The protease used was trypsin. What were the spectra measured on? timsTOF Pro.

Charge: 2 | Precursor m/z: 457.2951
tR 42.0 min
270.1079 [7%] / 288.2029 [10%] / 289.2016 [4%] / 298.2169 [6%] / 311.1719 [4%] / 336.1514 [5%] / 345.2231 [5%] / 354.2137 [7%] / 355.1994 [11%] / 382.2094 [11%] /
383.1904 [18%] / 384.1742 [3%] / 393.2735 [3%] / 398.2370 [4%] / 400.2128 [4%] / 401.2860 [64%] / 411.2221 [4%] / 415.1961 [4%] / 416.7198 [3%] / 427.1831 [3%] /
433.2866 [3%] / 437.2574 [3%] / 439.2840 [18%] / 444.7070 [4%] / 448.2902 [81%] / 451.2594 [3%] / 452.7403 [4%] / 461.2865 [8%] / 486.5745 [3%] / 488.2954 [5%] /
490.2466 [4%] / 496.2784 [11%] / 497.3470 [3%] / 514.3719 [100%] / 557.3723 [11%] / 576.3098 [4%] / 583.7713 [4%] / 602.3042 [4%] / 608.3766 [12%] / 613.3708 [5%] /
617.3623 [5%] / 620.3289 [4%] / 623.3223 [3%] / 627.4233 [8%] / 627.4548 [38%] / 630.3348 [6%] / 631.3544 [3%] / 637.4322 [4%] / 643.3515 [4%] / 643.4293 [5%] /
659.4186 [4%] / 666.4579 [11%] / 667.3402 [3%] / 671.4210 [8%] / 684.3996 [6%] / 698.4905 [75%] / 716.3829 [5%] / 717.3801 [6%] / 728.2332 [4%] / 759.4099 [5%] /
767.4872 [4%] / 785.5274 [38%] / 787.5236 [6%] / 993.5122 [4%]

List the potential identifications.
  QSALLIIR, very strong

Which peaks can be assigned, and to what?
b3-NH3+ 270.1079, y2+ 288.2029, b4-H2O+ 382.2094, b4-NH3+ 383.1904, b4+ 400.2128, y3+ 401.2860, precursor-H2O++ 448.2902, b5-NH3+ 496.2784, y4-NH3+ 497.3470, y4+ 514.3719, b6-H2O+ 608.3766, y5+ 627.4548, y6+ 698.4905, y7+ 785.5274

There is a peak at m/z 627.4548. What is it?
m/z 627.4548 is due to y5+, that is, the last 5 residues (LLIIR), charge 1+.